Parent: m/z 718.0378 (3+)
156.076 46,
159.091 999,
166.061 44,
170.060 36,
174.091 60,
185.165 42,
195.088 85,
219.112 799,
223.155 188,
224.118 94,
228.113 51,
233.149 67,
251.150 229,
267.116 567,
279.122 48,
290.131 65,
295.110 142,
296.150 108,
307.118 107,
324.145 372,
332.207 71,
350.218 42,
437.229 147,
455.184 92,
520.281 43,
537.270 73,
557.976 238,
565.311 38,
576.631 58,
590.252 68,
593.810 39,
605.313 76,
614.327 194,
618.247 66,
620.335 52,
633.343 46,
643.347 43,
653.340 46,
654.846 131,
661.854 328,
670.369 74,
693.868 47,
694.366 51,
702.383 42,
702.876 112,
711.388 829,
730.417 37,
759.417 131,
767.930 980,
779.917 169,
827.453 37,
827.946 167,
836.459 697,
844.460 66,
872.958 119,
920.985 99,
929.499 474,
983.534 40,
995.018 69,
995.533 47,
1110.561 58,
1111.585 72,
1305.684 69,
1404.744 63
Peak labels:
233.15: y2 +TL
730.42: y6
844.46: y7 +N
633.34: y10++ +HQR
661.85: y11++ +G
711.39: y12++ +V
767.93: y13++ +L
836.46: y14++ +H
557.98: y14+++
929.50: y15++ +W
995.02: y16++ +M
295.11: b2 +YM
618.25: b4 +WH
983.53: y8-NH3
1111.59: y9-NH3
1305.68: y11-NH3
653.34: y11-NH3++
1404.74: y12-NH3
702.38: y12-H2O++
702.88: y12-NH3++
759.42: y13-NH3++
827.95: y14-NH3++
920.99: y15-NH3++
267.12: a2
590.25: a4
195.09: int. GH
223.16: int. HL-CO
251.15: int. HL
296.15: int. WH-CO
324.15: int. WH
350.22: int. HLV
437.23: int. WHL
455.18: int. MWH
159.09: immonium W
Peptide call: YMWHLVGHQRNNRQVTL - confident, 99%
Formula: C95H146N32O24S
Mass error: +0.3 ppm
Bond coverage: 10 of 16
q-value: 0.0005
From protein: Secreted and transmembrane protein 1 (SECTM1, Q8WVN6)
Location: 115-131
Precursor neutral mass: 2151.092 Da

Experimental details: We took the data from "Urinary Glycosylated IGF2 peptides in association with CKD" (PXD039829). Organism(s): Homo sapiens. Recorded for this sample: material: urine; method: CE-MS/MS, Orbitrap Velos, positive mode, HCD. There was no protease digestion in this experiment.